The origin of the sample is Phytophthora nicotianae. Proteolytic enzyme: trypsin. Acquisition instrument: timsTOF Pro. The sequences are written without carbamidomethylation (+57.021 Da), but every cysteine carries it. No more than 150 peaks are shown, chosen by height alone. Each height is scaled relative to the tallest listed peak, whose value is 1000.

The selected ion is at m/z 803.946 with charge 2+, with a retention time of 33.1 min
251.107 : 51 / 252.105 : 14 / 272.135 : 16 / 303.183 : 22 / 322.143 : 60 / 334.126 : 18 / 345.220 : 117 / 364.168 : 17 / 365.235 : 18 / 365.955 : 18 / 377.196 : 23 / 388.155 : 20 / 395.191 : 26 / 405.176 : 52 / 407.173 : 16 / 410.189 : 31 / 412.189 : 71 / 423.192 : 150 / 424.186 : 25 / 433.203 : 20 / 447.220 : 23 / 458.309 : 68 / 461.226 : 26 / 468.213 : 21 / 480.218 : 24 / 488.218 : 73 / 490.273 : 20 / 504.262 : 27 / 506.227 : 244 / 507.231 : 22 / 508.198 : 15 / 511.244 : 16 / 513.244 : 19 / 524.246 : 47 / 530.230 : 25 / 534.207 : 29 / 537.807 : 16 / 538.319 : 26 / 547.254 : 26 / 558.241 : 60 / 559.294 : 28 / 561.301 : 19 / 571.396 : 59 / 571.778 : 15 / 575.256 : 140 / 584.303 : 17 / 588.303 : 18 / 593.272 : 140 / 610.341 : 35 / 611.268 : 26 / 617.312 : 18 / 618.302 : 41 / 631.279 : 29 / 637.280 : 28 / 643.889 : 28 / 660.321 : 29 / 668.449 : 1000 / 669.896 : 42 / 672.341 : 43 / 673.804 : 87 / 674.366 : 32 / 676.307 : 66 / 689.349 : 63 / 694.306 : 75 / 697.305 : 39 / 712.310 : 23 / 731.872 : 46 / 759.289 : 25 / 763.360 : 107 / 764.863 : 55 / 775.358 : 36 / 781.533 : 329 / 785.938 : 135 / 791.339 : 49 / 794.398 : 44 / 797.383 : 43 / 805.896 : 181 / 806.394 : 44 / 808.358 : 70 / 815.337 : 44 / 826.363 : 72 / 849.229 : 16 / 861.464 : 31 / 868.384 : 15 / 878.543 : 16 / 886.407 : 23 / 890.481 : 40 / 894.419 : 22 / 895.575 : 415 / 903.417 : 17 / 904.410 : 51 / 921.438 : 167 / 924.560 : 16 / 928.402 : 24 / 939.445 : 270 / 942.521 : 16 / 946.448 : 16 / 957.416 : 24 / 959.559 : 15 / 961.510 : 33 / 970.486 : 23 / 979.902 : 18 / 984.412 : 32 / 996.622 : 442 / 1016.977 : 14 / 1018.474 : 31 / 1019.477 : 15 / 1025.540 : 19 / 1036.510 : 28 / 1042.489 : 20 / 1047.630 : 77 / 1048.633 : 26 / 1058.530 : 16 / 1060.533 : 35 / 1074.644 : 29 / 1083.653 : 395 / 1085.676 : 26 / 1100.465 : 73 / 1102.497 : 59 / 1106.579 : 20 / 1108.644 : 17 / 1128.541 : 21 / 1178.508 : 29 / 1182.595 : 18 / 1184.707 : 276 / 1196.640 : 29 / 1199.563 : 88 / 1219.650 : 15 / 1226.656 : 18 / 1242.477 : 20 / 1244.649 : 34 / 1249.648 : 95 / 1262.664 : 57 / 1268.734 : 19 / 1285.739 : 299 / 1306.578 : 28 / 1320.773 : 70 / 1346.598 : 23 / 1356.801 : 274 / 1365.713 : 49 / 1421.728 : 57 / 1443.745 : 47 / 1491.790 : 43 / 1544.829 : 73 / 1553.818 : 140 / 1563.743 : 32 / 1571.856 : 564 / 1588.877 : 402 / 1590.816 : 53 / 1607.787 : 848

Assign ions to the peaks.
{"345.22": "y3 +GLR", "458.31": "y4 +I", "571.40": "y5 +L", "668.45": "y6 +P", "781.53": "y7 +L", "895.58": "y8 +N", "996.62": "y9 +T", "1083.65": "y10 +S", "1184.71": "y11 +T", "1285.74": "y12 +T", "1356.80": "y13 +A", "251.11": "b2 +SY", "322.14": "b3 +A", "423.19": "b4 +T", "524.25": "b5 +T", "611.27": "b6 +S", "712.31": "b7 +T", "826.36": "b8 +N", "939.45": "b9 +L", "1036.51": "b10 +P", "1262.66": "b12 +LI", "878.54": "y8-NH3", "1268.73": "y12-NH3", "669.90": "y13-H2O 2+", "405.18": "b4-H2O", "506.23": "b5-H2O", "694.31": "b7-H2O", "808.36": "b8-H2O", "921.44": "b9-H2O", "1018.47": "b10-H2O", "1244.65": "b12-H2O", "395.19": "a4", "507.23": "b5-H2O isotope", "1019.48": "b10-H2O isotope"}

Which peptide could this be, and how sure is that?
SYATTSTNLPLIGLR
Estimated probability: 0.99